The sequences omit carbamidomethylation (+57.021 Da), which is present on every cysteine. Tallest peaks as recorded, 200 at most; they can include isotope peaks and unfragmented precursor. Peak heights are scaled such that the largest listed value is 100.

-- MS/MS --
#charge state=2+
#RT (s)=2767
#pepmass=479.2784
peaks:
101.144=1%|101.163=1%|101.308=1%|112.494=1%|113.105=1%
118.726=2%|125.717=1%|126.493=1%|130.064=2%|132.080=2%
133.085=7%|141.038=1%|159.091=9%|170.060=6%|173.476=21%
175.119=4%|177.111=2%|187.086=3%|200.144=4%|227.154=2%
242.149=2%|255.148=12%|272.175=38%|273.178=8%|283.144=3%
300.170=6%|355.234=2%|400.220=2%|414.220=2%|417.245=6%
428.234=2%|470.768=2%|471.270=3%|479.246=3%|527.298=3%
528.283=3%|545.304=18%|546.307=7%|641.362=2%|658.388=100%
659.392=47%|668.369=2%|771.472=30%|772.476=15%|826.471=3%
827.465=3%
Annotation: y5 at 658.388, y5 iso1 at 659.392, a2 at 272.175, y6 at 771.472, y4 at 545.304, y6 iso1 at 772.476, imm(W) at 159.091, a2 iso1 at 273.178, y4 iso1 at 546.307, b2 at 300.170, y3 at 417.245, y1 at 175.119, y4-H2O at 527.298, precursor-NH3^2 iso1 at 471.270, precursor-NH3^2 at 470.768, y3-NH3 at 400.220, y5-NH3 at 641.362, LQ internal at 242.149, ILQ internal at 355.234
Proposed peptides:
#1 WILQIER [0.99]
Modified residues: none; Elemental formula: C45H72N12O11; Monoisotopic mass: 956.5444 Da; Precursor mass error: -2.2 ppm; Cleavages seen: 5 of 6; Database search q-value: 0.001; Taxon: Schizosaccharomyces japonicus; Neutral mass: 956.542 Da; Order not fixed by the main ion series: I5-E6

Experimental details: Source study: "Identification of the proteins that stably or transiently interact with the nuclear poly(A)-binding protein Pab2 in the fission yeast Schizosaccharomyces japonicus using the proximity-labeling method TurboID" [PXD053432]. The sample derives from Schizosaccharomyces japonicus. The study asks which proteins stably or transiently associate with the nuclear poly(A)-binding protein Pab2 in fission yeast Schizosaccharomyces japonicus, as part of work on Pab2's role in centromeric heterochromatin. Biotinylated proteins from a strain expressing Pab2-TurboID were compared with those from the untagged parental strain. The sample: material: vegetative cells; genotype: parental strain (untagged); treatment: no bait (parental control); extract: streptavidin enrichment of biotinylated proteins. Protease used: trypsin. Recorded with HCD fragmentation (instrument: Orbitrap Fusion).